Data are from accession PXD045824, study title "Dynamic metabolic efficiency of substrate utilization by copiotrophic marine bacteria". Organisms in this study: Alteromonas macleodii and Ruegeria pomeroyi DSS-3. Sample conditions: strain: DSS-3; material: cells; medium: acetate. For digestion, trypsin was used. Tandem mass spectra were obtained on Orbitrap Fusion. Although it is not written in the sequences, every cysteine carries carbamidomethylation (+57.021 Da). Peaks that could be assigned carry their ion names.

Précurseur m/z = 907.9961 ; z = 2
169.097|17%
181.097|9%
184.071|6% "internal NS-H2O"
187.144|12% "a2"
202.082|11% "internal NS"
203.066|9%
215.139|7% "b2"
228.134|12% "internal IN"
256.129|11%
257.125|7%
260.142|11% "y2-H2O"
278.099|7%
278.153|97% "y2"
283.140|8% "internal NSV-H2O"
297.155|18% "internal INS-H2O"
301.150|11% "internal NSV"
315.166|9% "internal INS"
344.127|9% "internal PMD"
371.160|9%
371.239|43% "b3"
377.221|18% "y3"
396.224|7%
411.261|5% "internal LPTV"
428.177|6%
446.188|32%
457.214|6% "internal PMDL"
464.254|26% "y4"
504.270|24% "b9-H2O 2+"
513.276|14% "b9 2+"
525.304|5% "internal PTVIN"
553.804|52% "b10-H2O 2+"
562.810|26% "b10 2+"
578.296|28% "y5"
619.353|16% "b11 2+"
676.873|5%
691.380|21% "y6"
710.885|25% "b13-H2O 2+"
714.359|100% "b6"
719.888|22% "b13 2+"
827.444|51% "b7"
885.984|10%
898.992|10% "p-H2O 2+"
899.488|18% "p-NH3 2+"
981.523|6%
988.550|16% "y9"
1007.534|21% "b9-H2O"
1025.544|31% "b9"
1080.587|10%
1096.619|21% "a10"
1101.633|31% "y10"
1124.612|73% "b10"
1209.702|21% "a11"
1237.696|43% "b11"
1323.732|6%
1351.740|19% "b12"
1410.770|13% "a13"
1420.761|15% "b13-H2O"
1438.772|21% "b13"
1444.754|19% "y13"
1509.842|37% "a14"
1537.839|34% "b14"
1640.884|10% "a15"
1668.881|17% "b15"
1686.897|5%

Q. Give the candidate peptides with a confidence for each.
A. TLRPMDLPTVINSVMK (confidence 0.99)